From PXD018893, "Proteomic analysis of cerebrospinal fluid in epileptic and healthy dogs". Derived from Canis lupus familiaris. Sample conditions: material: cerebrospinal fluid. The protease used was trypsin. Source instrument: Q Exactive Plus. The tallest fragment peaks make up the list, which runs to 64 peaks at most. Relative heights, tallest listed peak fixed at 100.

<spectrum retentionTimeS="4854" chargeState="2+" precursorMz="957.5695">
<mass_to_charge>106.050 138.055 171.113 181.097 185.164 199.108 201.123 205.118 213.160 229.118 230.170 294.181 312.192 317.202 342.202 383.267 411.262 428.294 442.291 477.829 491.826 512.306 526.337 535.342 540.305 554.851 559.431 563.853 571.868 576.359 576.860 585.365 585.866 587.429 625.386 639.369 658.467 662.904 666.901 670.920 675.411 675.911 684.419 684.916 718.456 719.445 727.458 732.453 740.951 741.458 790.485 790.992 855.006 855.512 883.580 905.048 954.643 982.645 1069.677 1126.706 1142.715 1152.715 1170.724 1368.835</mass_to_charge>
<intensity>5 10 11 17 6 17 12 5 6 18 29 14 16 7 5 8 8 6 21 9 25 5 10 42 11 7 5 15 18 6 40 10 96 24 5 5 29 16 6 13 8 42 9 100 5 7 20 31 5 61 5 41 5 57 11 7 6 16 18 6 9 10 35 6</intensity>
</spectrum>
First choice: [TMT6plex]-K[TMT6plex]APQVSTPTLVEVS - confident, 99%
Modified residues: a TMT 6/10/11-plex tag on the N-terminus and a TMT 6/10/11-plex tag on K1; Molecular formula: C80[13C]8H150N18[15N]2O26; Monoisotopic mass: 1913.1239 Da; Mass error: +0.3 ppm; Bond coverage: 11 of 13; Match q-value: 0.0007; Source protein: Albumin (ALB, P49822); Species: Canis lupus; Observed mass: 1913.124 Da; Order not shown by the fragments: P3-Q4, P8-T9
Ion assignments: [(106.050, "y1+"), (205.118, "y2+"), (587.429, "b1+"), (658.467, "b2+"), (883.580, "b4+"), (982.645, "b5+"), (1069.677, "b6+"), (1170.724, "b7+"), (585.866, "b7++"), (1368.835, "b9+"), (684.916, "b9++"), (741.458, "b10++"), (790.992, "b11++"), (855.512, "b12++"), (905.048, "b13++"), (1152.715, "b7-H2O+"), (576.860, "b7-H2O++"), (625.386, "b8-H2O++"), (675.911, "b9-H2O++"), (732.453, "b10-H2O++"), (559.431, "a1+"), (171.113, "int TP-CO"), (181.097, "int TP-H2O"), (185.164, "int LV-CO"), (199.108, "int TP"), (201.123, "int VE-CO"), (213.160, "int LV"), (229.118, "int VE"), (294.181, "int PTL-H2O"), (312.192, "int PTL"), (342.202, "int LVE"), (411.262, "int PTLV"), (540.305, "int PTLVE"), (639.369, "int PTLVEV"), (230.170, "tag ion")]